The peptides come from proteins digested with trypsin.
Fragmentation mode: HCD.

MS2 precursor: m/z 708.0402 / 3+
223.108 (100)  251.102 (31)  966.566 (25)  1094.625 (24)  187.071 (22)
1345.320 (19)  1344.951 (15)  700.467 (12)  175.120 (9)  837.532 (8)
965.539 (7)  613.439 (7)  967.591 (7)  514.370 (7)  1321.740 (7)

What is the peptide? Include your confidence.
SYIGGEGHNLQEHSVILIR, probability 99%

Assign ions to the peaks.
* 175.120 = y1
* 187.071 = internal GE
* 223.108 = a2
* 251.102 = b2
* 514.370 = y4
* 613.439 = y5
* 700.467 = y6
* 837.532 = y7
* 966.566 = y8
* 1094.625 = y9
* 1321.740 = y11

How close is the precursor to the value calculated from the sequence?
A theoretical m/z of 708.0395 puts the error at +1.0 ppm.

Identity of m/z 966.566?
The ion y8 gives the peak at m/z 966.566; it corresponds to the last 8 residues (EHSVILIR), charge 1+.

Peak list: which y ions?
y1, y4, y5, y6, y7, y8, y9 and y11.